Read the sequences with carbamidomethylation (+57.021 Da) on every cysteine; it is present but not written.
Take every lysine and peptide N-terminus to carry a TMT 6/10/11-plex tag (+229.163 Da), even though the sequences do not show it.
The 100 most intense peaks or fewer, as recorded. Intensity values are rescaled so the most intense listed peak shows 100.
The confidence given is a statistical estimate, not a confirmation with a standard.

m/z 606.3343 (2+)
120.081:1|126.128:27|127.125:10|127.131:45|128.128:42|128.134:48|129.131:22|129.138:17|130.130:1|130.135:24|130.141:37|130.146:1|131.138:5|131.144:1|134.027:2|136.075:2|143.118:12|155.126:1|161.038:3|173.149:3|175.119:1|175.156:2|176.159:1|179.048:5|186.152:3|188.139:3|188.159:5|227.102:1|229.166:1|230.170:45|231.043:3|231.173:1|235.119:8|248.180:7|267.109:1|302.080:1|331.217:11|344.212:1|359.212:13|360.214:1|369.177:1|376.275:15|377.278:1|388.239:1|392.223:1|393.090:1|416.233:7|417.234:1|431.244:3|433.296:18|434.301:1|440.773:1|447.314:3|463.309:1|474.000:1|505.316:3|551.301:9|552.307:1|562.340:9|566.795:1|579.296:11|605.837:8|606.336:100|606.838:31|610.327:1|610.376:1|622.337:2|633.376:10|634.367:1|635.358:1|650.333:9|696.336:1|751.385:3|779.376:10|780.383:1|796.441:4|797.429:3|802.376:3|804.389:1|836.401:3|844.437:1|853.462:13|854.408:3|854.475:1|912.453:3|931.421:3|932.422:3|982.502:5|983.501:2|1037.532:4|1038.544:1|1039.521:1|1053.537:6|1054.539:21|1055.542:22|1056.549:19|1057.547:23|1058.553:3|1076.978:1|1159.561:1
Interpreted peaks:
- 126.128: reporter ion
- 127.125: reporter ion
- 127.131: reporter ion
- 128.128: reporter ion
- 128.134: reporter ion
- 129.131: reporter ion
- 129.138: reporter ion
- 130.130: reporter ion
- 130.135: reporter ion
- 130.141: reporter ion
- 130.146: reporter ion
- 131.138: reporter ion
- 131.144: reporter ion
- 136.075: Y immonium
- 230.170: intact tag
- 231.173: intact tag iso1
- 331.217: a1
- 359.212: b1
- 360.214: b1 iso1
- 376.275: y1
- 377.278: y1 iso1
- 388.239: a2
- 416.233: b2
- 417.234: b2 iso1
- 433.296: y2
- 434.301: y2 iso1
- 551.301: a3
- 552.307: a3 iso1
- 562.340: y3
- 579.296: b3
- 606.336: precursor++
- 606.838: precursor++ iso1
- 622.337: a4
- 633.376: y4
- 650.333: b4
- 751.385: a5
- 779.376: b5
- 780.383: b5 iso1
- 796.441: y5
- 836.401: b6
- 853.462: y6
Peptide: EGYAEGK [near certain, 99%]
Molecular formula: C48[13C]8H88N10[15N]2O17
Theoretical neutral mass: 1210.6599 Da
Cleavages seen: 6 of 6
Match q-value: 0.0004
Protein match: Peptidyl-prolyl cis-trans isomerase FKBP7 (FKBP7, Q9Y680)
Location: 122-128
Observed mass: 1210.654 Da
Residues whose order the peaks leave open: none

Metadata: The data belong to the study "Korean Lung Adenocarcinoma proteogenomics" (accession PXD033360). The sample originates from Homo sapiens. Recorded for this sample: material: lung tissue; clinical group: never-smoker lung adenocarcinoma without EGFR or ALK alteration; extract: tryptic peptides, high-pH reversed-phase fraction, global proteome; fraction: 22. The protease here was trypsin. The mass spectrometer used was Q Exactive, with HCD as the fragmentation method.